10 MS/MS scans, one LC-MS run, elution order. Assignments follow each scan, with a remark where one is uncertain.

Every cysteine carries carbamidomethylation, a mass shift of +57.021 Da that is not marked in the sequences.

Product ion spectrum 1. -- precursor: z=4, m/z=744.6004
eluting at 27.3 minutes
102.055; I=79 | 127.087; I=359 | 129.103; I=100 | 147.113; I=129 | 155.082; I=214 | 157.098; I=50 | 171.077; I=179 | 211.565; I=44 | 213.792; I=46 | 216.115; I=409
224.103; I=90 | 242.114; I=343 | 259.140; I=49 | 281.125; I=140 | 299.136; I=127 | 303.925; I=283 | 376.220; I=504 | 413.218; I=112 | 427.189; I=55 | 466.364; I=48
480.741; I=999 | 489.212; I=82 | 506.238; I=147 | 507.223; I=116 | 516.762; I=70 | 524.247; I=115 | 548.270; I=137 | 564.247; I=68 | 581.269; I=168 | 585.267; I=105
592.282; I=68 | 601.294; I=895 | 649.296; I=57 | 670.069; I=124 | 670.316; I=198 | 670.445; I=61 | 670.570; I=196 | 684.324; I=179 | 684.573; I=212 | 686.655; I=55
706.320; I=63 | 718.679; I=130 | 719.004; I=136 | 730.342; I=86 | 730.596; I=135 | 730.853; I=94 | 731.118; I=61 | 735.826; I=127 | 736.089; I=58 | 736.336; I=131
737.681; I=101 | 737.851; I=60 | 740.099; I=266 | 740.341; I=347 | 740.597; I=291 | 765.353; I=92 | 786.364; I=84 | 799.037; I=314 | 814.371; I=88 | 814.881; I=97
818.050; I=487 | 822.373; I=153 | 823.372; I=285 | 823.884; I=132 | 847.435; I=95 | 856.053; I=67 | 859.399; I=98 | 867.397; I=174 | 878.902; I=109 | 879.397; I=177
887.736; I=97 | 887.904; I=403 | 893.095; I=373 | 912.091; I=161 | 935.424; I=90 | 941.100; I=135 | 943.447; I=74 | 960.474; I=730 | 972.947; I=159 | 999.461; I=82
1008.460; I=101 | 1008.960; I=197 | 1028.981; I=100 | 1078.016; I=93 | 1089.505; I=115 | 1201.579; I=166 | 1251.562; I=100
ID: GPSGPQGPSGPP(ox)GP(ox)KGNSGEP(ox)GAP(ox)GNKGDTGAK, 0.65; or GPSGPQGPSGP(ox)P(ox)GPKGNSGEP(ox)GAP(ox)GNKGDTGAK, 0.10; or something unlisted, 0.25
Assignments (best match): 102.055 imm E, 127.087 a2, 129.103 y1-18, 147.113 y1, 155.082 b2, 171.077 internal-P(ox)G, 224.103 b3-18, 242.114 b3, 281.125 b4-18, 299.136 b4, 376.220 y4, 413.218 internal-P(ox)KGN, 480.741 y10^2, 506.238 b6-18, 507.223 b6-17, 524.247 b6, 548.270 y6, 564.247 b7-17, 581.269 b7, 585.267 internal-P(ox)GNKGD, 592.282 y13-18^2, 601.294 y13^2, 684.324 y30^4, 684.573 y30^4+i, 718.679 y23^3, 730.342 y32^4, 730.596 y32^4+i, 730.853 y32^4+2i, 737.681 y24^3, 737.851 y16^2, 740.099 precursor-18^4, 740.341 precursor-17^4, 740.597 precursor-17^4+i, 765.353 b9, 786.364 b18-17^2, 799.037 y26^3, 814.371 b19-18^2, 814.881 b19-17^2, 818.050 y27^3, 822.373 b10, 823.372 b19^2, 847.435 y9, 867.397 b29^3, 878.902 b20-18^2, 879.397 b20-17^2, 887.904 b20^2, 893.095 y29^3, 912.091 y30^3, 935.424 b21-18^2, 941.100 y31^3, 943.447 y10-17, 960.474 y10, 972.947 b22^2, 999.461 b23-18^2, 1008.460 b23^2, 1008.960 b23^2+i, 1028.981 y22^2, 1089.505 b13, 1201.579 y13

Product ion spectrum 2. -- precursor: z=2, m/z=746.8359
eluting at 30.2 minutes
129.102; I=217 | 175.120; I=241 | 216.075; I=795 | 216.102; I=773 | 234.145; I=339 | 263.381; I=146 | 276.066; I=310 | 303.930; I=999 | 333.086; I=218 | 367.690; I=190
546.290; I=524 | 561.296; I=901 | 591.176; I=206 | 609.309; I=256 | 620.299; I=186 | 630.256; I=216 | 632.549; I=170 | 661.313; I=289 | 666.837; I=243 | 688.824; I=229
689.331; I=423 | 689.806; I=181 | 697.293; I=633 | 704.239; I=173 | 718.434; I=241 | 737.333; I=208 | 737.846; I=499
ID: DCGEELKN(deam)GPSASK, 0.99
Elemental formula: C59H97N17O26S
Assignments: 129.102 y1-18, 234.145 y2, 276.066 b2, 333.086 b3, 546.290 y6, 591.176 b5, 609.309 y12^2, 630.256 b12^2, 661.313 y7, 689.331 y13^2

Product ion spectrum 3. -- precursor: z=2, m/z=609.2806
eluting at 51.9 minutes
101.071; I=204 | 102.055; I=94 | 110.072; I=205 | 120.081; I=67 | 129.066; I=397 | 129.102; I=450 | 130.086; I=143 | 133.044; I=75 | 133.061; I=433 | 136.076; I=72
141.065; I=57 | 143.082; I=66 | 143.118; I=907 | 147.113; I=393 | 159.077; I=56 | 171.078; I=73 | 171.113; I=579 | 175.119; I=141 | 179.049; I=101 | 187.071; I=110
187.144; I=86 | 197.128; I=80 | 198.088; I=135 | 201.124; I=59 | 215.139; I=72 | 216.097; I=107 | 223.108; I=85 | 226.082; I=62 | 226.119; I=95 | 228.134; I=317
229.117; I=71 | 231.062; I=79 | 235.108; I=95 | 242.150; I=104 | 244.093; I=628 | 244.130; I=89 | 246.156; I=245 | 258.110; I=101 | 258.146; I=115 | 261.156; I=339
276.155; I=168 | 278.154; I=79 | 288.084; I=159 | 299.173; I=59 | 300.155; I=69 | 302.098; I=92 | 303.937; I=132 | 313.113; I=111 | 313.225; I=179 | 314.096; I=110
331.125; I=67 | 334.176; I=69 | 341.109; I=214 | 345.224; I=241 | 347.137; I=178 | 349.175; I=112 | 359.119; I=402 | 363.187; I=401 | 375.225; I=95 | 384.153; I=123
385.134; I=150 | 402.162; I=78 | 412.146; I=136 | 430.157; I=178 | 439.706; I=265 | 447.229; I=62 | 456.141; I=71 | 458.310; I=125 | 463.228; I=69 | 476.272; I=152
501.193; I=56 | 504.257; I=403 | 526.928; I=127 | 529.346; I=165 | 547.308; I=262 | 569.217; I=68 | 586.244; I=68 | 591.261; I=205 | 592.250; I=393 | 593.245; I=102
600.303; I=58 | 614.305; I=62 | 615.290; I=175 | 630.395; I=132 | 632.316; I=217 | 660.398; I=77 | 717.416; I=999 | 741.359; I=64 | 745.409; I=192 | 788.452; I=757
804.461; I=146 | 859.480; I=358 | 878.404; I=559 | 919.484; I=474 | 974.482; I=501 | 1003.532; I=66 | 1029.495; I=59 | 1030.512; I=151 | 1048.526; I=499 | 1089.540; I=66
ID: N(deam)QDNLQGWNK, 0.90; or NQ(deam)DNLQGWNK, 0.05
Elemental formula: C51H76N16O19
From protein: UMP-CMP kinase (Cmpk1, Q9DBP5)
Protein's organism: Mus musculus
Assignments (best match): 101.071 imm Q, 129.102 y1-18, 130.086 y1-17, 147.113 y1, 216.097 a2, 226.082 b2-18, 244.093 b2, 244.130 y2-17, 261.156 y2, 299.173 internal-LQG, 331.125 a3, 341.109 b3-18, 359.119 b3, 456.141 b4-17, 504.257 y4, 569.217 b5-17, 586.244 b5, 615.290 y5-17, 632.316 y5

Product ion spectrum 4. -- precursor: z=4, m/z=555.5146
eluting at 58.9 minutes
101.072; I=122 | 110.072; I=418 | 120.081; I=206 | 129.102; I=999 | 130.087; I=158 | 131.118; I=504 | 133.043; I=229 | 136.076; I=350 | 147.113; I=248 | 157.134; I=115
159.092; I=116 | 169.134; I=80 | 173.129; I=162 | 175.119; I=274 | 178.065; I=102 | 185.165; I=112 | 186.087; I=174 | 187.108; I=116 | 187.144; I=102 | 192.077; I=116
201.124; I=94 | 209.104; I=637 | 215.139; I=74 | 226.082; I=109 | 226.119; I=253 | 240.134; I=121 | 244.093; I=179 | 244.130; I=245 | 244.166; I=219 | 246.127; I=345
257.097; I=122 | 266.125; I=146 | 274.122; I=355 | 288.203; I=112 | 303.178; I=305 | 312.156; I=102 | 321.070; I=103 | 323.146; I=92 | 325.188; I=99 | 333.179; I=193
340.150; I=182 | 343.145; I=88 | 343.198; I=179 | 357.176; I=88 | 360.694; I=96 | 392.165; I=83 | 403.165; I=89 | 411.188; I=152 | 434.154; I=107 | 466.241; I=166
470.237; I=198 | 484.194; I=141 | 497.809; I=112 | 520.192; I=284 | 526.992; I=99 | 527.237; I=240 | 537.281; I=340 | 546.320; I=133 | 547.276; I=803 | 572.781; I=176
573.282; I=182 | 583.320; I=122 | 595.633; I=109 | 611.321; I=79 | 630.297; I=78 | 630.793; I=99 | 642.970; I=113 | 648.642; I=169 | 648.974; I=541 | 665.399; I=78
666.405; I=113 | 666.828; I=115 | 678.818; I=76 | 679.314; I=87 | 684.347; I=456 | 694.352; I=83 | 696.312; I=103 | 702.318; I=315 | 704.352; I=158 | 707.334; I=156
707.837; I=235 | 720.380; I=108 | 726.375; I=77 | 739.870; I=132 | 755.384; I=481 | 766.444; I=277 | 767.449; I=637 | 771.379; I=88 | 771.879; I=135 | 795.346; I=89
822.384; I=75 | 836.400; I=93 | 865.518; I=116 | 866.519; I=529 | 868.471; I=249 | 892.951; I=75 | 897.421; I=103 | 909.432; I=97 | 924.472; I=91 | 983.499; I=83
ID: LCCLEKGPN(deam)GYGFHLHGEK picked at isotope +2, 0.90
Elemental formula: C97H145N27O29S2
Assignments: 110.072 imm H, 120.081 imm F, 129.102 y1-18, 130.087 y1-17, 133.043 imm C(cam), 136.076 imm Y, 147.113 y1, 246.127 a2, 274.122 b2, 333.179 y3, 360.694 y6^2, 434.154 b3, 470.237 y4, 572.781 y10^2, 573.282 y10^2+i, 583.320 y5, 630.297 y11^2, 630.793 y11^2+i, 648.642 y17^3, 648.974 y17^3+i, 678.818 y12^2, 679.314 y12^2+i, 707.334 y13^2, 707.837 y13^2+i, 720.380 y6, 771.379 y14^2, 771.879 y14^2+i, 924.472 y8

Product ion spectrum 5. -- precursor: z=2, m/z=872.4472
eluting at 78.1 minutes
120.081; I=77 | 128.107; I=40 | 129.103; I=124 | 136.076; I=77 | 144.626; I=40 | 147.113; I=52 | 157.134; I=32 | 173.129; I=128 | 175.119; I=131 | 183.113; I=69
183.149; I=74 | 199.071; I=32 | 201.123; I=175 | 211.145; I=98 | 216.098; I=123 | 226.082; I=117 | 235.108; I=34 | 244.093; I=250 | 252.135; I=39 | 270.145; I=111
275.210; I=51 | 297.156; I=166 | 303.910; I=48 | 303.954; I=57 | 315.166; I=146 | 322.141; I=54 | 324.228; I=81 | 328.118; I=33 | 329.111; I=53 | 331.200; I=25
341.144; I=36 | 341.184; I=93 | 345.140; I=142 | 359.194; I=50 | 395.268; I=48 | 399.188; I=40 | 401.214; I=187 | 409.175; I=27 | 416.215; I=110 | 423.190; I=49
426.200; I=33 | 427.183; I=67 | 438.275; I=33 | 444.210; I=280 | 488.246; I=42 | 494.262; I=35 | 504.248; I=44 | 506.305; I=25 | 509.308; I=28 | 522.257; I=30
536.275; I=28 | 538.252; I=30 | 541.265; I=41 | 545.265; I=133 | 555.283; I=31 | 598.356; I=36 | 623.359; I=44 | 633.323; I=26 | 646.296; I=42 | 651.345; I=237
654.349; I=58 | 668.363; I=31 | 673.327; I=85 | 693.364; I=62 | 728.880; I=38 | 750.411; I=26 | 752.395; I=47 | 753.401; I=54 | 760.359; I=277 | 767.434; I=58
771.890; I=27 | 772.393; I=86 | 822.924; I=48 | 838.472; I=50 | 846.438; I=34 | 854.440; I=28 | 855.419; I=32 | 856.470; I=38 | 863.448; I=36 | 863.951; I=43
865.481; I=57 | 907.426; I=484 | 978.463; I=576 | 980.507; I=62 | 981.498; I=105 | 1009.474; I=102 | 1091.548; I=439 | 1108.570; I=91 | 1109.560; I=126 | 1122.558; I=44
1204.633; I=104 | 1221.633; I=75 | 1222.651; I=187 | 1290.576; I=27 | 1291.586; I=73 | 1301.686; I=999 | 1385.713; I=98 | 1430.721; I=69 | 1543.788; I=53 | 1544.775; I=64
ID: VTSAYLQ(deam)DIENAYKK, 0.98
Elemental formula: C78H122N18O27
From protein: NADH dehydrogenase [ubiquinone] 1 alpha subcomplex subunit 10, mitochondrial (Ndufa10, Q99LC3)
Protein's organism: Mus musculus
Assignments: 129.103 y1-18, 136.076 imm Y, 147.113 y1, 173.129 a2, 183.113 b2-18, 201.123 b2, 270.145 b3-18, 275.210 y2, 322.141 internal-SAY, 331.200 a4, 341.184 b4-18, 359.194 b4, 423.190 internal-TSAY, 438.275 y3, 494.262 a5, 504.248 b5-18, 509.308 y4, 522.257 b5, 555.283 y9^2, 623.359 y5, 693.364 y11^2, 728.880 y12^2, 752.395 y6, 772.393 y13^2, 822.924 y14^2, 863.448 precursor-18^2, 863.951 precursor-17^2, 865.481 y7, 980.507 y8, 1091.548 y9-18, 1109.560 y9, 1204.633 y10-18, 1222.651 y10, 1385.713 y11, 1543.788 y13

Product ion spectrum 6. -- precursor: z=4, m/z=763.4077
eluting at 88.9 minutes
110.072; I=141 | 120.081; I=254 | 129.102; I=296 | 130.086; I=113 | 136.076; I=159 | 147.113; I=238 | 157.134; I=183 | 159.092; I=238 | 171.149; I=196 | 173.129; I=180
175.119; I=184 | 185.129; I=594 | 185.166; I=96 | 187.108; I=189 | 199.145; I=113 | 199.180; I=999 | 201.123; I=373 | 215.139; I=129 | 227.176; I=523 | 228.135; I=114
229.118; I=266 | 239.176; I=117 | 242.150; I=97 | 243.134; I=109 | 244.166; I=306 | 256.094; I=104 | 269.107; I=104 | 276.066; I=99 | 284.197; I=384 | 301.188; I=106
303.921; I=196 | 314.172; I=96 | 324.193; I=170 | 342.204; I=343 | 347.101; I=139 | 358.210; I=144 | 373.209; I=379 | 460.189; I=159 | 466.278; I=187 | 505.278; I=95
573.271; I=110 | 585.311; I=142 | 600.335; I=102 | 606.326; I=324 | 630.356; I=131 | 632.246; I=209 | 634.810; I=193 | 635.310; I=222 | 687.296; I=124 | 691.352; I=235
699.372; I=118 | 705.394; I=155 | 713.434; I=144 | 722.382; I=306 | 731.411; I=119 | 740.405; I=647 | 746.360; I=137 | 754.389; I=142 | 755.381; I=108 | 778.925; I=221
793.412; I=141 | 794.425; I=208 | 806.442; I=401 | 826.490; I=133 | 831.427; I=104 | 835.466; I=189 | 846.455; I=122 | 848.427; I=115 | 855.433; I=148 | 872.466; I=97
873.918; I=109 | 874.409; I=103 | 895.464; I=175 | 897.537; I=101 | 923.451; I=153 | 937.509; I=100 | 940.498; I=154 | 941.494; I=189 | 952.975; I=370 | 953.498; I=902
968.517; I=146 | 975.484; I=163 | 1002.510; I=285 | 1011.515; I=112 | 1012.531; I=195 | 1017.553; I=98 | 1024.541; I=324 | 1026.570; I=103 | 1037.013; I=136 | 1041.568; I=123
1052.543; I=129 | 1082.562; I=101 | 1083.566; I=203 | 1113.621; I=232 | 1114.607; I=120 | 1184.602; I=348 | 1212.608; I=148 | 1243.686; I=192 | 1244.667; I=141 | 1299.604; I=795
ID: FRGHLDNISNNLLIGAINIEN(deam)GKANSVR, 0.85; or something unlisted, 0.15
Elemental formula: C131H216N42O42
From protein: Aconitate hydratase, mitochondrial (Aco2, Q99KI0)
Protein's organism: Mus musculus
Assignments: 110.072 imm H, 120.081 imm F, 175.119 y1, 634.810 b11^2, 635.310 b11^2+i, 691.352 b12^2, 722.382 y14^2, 731.411 y7, 778.925 y15^2, 835.466 y16^2, 953.498 b8, 968.517 y27^3, 975.484 y9, 1184.602 y11-18

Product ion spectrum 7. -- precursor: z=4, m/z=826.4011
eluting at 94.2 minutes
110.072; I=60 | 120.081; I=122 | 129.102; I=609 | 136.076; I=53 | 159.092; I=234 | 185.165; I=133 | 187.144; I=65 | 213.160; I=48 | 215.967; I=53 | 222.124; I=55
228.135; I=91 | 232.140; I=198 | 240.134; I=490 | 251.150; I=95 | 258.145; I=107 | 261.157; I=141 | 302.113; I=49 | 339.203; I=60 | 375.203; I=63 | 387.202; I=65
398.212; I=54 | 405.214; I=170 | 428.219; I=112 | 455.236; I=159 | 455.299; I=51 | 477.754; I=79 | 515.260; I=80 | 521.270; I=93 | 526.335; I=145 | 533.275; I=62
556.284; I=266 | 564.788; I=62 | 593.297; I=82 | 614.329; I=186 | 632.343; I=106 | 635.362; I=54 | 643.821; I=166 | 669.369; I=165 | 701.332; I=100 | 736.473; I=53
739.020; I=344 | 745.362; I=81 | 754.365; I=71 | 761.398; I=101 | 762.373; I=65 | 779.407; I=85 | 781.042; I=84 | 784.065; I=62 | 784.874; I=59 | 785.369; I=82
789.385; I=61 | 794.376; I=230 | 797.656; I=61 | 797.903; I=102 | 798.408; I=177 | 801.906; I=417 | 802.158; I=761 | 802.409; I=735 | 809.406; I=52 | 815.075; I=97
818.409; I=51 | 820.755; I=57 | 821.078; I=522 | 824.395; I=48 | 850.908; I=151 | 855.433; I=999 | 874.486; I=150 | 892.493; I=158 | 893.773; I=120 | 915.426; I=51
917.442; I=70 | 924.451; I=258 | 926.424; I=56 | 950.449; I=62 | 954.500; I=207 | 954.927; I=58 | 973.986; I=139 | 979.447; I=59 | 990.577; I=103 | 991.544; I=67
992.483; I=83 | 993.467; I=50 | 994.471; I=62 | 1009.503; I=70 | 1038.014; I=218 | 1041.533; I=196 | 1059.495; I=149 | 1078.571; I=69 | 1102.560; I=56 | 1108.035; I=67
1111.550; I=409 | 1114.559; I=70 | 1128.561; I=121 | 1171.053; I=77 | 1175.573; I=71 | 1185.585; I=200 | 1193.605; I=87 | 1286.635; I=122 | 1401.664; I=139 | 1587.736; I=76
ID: KVQVAPLQGS(ph)PPLSHDDRGFEVIEEFDGR, 0.75; or something unlisted, 0.25
Assignments: 110.072 imm H, 120.081 imm F, 232.140 y2, 339.203 b3-17, 455.299 b4, 526.335 b5, 593.297 b11^2, 736.473 b7, 739.020 y19^3, 784.874 y13^2, 785.369 y13^2+i, 794.376 y28^4, 801.906 precursor-98^4, 802.158 precursor-98^4+i, 802.409 precursor-98^4+2i, 926.424 y24^3, 954.500 b18-98^2, 990.577 b10-98, 1059.495 y18^2, 1108.035 y19^2, 1171.053 y21-98^2, 1185.585 b11, 1587.736 y28^2

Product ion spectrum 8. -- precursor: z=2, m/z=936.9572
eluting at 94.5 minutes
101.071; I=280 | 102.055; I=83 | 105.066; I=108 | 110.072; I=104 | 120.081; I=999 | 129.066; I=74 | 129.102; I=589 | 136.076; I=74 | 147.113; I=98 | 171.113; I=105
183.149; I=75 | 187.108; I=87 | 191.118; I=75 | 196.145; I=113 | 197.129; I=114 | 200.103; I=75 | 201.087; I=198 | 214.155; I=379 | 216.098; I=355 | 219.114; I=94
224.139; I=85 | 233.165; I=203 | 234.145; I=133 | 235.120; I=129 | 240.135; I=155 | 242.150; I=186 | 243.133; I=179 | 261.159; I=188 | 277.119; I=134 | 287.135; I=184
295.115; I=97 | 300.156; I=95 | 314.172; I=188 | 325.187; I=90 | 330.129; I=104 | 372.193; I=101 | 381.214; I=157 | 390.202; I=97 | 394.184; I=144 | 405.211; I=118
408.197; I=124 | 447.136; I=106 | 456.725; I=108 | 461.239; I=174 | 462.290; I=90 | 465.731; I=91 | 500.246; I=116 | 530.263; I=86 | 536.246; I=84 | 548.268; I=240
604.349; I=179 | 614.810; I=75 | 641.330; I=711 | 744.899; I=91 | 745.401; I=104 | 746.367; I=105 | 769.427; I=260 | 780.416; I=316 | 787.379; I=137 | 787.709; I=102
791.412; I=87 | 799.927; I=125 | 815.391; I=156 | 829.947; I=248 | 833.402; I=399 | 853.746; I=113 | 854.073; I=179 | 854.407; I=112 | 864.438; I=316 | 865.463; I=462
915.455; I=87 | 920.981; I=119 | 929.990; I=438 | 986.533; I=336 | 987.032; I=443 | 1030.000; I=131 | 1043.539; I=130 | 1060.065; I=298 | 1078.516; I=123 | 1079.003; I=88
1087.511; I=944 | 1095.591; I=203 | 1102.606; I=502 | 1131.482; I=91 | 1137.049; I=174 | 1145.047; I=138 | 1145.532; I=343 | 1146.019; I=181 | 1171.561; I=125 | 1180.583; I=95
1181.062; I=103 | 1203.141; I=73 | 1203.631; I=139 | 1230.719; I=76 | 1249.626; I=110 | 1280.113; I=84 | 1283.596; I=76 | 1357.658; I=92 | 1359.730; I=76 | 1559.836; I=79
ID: none found

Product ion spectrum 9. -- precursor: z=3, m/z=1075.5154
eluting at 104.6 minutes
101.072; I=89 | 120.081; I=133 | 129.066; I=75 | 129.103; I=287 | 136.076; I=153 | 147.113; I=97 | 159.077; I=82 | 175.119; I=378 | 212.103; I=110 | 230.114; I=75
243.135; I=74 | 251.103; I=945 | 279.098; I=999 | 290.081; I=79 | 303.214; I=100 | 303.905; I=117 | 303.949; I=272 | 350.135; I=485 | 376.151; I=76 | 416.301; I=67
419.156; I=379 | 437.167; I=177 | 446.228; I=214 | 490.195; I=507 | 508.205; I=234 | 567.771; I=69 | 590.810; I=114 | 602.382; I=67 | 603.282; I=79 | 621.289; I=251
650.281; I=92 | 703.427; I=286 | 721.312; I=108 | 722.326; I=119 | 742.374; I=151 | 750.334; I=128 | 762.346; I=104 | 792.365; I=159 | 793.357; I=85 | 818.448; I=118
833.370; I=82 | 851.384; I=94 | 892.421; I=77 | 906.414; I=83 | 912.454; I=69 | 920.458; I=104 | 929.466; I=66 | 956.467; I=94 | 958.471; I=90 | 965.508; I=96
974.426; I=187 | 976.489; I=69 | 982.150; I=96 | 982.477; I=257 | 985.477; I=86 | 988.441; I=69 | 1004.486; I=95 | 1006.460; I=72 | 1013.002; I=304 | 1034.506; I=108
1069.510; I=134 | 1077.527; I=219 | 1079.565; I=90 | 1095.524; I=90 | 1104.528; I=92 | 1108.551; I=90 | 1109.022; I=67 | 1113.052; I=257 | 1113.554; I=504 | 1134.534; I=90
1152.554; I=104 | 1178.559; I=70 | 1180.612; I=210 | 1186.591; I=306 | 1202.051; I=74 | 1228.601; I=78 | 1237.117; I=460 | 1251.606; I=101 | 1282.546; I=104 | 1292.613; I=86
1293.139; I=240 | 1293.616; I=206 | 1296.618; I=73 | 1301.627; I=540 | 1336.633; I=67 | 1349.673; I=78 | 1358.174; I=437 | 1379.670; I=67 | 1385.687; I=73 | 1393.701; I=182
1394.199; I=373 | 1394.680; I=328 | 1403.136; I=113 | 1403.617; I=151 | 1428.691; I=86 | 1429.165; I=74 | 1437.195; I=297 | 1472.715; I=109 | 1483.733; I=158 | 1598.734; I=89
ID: DYASALETFAEGQKLDSTDTNFDTWIKR picked at isotope +2, 0.99
Elemental formula: C142H212N36O50
From protein: Protein SGT1 homolog (Sugt1, Q9CX34)
Protein's organism: Mus musculus
Assignments: 101.072 imm Q, 120.081 imm F, 136.076 imm Y, 159.077 internal-AS, 175.119 y1, 212.103 internal-ASA-18, 230.114 internal-ASA, 243.135 internal-LE, 251.103 a2, 279.098 b2, 303.214 y2, 350.135 b3, 416.301 y3, 419.156 b4-18, 437.167 b4, 490.195 b5-18, 508.205 b5, 590.810 y9^2, 602.382 y4, 603.282 b6-18, 621.289 b6, 703.427 y5, 742.374 y12^2, 750.334 b7, 818.448 y6, 833.370 b8-18, 851.384 b8, 920.458 y15^2, 958.471 y25^3, 965.508 y7, 982.150 y26^3, 982.477 y26^3+i, 1004.486 y17-17^2, 1013.002 y17^2, 1077.527 y18^2, 1079.565 y8, 1104.528 y19-17^2, 1113.052 y19^2, 1113.554 y19^2+i, 1180.612 y9, 1186.591 y20^2, 1228.601 y21-17^2, 1237.117 y21^2, 1292.613 y22-18^2, 1301.627 y22^2, 1349.673 y23-17^2, 1358.174 y23^2, 1379.670 y11-17, 1393.701 y24^2, 1394.199 y24^2+i, 1428.691 y25-17^2, 1437.195 y25^2, 1472.715 y26^2, 1483.733 y12, 1598.734 y13

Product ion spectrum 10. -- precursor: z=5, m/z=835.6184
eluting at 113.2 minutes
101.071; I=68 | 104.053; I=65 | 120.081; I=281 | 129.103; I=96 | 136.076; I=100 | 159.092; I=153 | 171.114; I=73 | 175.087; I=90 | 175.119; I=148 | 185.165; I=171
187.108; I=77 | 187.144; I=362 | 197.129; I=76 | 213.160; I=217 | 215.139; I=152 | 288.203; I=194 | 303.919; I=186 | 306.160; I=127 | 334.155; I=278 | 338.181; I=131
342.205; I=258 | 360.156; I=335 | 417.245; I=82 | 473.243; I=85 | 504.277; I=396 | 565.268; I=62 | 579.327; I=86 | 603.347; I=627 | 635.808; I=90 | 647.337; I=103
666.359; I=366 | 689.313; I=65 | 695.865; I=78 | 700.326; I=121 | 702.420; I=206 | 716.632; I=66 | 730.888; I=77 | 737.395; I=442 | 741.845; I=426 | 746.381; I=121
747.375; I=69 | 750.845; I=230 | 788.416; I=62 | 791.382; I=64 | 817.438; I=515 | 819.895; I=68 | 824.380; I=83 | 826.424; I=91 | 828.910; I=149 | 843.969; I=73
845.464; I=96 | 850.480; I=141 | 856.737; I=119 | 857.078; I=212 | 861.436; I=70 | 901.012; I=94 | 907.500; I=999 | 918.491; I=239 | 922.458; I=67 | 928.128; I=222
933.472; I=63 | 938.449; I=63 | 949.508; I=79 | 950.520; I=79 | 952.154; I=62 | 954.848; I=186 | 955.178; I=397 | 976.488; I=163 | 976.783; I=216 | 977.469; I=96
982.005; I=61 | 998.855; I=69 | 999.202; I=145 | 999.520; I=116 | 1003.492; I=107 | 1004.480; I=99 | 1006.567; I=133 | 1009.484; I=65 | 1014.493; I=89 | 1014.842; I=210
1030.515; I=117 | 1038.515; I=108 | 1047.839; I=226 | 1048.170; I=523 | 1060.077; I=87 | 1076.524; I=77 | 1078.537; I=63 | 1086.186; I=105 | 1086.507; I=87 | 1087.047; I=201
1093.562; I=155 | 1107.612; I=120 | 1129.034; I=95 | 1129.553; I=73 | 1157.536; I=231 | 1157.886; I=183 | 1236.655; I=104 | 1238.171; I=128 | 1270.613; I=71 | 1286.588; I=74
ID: TLPVQQKPDCRPYWEKDDPSMPLPFDLTDVVSELR picked at isotope +2, 0.90
Elemental formula: C186H287N47O58S2
From protein: Alpha-ketoglutarate-dependent dioxygenase FTO (Fto, Q8BGW1)
Protein's organism: Mus musculus
Assignments: 101.071 imm Q, 104.053 imm M, 120.081 imm F, 136.076 imm Y, 159.092 imm W, 175.119 y1, 187.144 a2, 197.129 b2-18, 215.139 b2, 288.203 y2, 360.156 internal-PFD, 417.245 y3, 504.277 y4, 603.347 y5, 647.337 y11^2, 689.313 internal-PFDLTD, 695.865 y12^2, 702.420 y6, 817.438 y7, 918.491 y8, 928.128 b23^3, 1009.484 b25^3, 1047.839 b26^3, 1048.170 b26^3+i, 1129.034 b18^2, 1157.536 b29^3, 1286.588 b21^2

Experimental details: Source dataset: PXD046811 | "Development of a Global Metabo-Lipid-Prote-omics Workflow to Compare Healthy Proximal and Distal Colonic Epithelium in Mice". The biological source of the sample is Mus musculus. Sample conditions: genotype: wild type; health: healthy. enzyme=trypsin. Acquired on Q Exactive HF-X with HCD.